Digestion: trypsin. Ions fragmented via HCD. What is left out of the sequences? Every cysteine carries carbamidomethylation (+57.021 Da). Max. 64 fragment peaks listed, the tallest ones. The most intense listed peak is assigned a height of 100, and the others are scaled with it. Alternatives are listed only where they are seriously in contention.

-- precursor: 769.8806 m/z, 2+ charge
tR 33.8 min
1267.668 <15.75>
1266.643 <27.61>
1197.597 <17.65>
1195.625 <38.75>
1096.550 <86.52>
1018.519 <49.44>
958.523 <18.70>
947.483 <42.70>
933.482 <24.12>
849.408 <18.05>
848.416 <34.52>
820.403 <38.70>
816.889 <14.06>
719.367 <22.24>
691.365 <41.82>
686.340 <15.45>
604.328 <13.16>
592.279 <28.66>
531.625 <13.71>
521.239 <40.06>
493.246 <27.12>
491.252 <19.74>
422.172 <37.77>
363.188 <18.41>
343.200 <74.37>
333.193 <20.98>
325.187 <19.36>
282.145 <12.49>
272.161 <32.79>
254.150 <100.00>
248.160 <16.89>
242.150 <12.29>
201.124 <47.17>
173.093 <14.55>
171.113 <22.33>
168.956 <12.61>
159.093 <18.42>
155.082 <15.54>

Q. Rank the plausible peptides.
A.
#1 [-17.0265]-QFYVAVEKEEWK, 99%

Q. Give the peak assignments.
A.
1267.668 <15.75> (unassigned)
1266.643 <27.61> (unassigned)
1197.597 <17.65> (unassigned)
1195.625 <38.75> (unassigned)
1096.550 <86.52> (unassigned)
1018.519 <49.44> (y8)
958.523 <18.70> (unassigned)
947.483 <42.70> (y7)
933.482 <24.12> (unassigned)
849.408 <18.05> (unassigned)
848.416 <34.52> (y6)
820.403 <38.70> (unassigned)
816.889 <14.06> (unassigned)
719.367 <22.24> (y5)
691.365 <41.82> (unassigned)
686.340 <15.45> (unassigned)
604.328 <13.16> (unassigned)
592.279 <28.66> (b5)
531.625 <13.71> (unassigned)
521.239 <40.06> (b4)
493.246 <27.12> (a4)
491.252 <19.74> (unassigned)
422.172 <37.77> (b3)
363.188 <18.41> (unassigned)
343.200 <74.37> (unassigned)
333.193 <20.98> (y2)
325.187 <19.36> (unassigned)
282.145 <12.49> (unassigned)
272.161 <32.79> (unassigned)
254.150 <100.00> (unassigned)
248.160 <16.89> (unassigned)
242.150 <12.29> (unassigned)
201.124 <47.17> (unassigned)
173.093 <14.55> (unassigned)
171.113 <22.33> (unassigned)
168.956 <12.61> (unassigned)
159.093 <18.42> (Imm-W)
155.082 <15.54> (unassigned)
Likely also present: ATVAVYLESLQDTK, 2+, precursor 769.41. Ions: 173.093 [b2], 248.160 [y2], 272.161 [b3], 343.200 [b4], 363.188 [y3], 604.328 [y5], 691.365 [y6], 820.403 [y7], 1096.550 [y9], 1195.625 [y10]